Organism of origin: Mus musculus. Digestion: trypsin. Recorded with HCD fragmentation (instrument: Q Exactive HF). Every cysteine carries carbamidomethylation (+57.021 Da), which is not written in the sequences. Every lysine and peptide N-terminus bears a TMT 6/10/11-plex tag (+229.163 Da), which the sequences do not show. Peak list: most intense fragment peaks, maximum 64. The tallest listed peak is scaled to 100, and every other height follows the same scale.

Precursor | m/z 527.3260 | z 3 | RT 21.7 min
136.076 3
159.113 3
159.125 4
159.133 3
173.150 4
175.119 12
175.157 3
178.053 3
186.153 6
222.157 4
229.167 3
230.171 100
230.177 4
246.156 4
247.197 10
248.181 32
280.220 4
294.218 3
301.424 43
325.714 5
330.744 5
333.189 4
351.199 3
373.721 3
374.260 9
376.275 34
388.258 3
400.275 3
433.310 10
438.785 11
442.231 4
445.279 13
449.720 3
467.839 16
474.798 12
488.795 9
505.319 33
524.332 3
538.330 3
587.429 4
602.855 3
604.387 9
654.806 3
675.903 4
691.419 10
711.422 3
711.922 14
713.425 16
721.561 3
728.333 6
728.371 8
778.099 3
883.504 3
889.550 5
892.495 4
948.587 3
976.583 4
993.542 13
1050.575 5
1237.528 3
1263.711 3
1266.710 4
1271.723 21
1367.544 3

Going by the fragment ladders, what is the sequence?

The neutral mass is 1578.956 Da for the 3+ precursor at m/z 527.3260.

y ladder (C-terminus first), start = water + proton (19.018):
y1 376.275: +357.257 = K(+229.16)
y2 505.319: +129.044 = E
y3 604.387: +99.068 = V
y4 691.419: +87.032 = S
y6 892.495: +201.076 = a gap that may be N + S (this step gives no order)
y7 993.542: +101.047 = T
Remainder from the last y ion to MH+: 586.42 = K(+229.16) with the terminal +229.16

b-ion ladder, read starting at the N-terminus, from a single proton (1.007):
b1 587.429: +586.422 = K(+229.16) with the terminal +229.16
b ion 889.550: +302.121 = a gap (residues unknown)
b ion 976.583: +87.033 = S
Final b -> MH+ less water: 585.37 = a gap (residues unknown)

Sequence with mass gaps: KT<gap 201.076>SVEK.

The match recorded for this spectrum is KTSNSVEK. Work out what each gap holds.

201.076 Da is SN, whose residues add up to 201.075.
Peptide mass: 1578.955 Da (calculated).

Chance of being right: 99%
Fragment assignments:
m/z 376.275: y(1)
m/z 505.319: y(2)
m/z 604.387: y(3)
m/z 691.419: y(4)
m/z 892.495: y(6)
m/z 993.542: y(7)
m/z 587.429: b(1)
m/z 294.218: b(1)^2
m/z 388.258: b(3)^2
m/z 889.550: b(4)
m/z 445.279: b(4)^2
m/z 976.583: b(5)
m/z 488.795: b(5)^2
m/z 538.330: b(6)^2
m/z 602.855: b(7)^2
m/z 948.587: a(5)
m/z 230.171: cleaved tag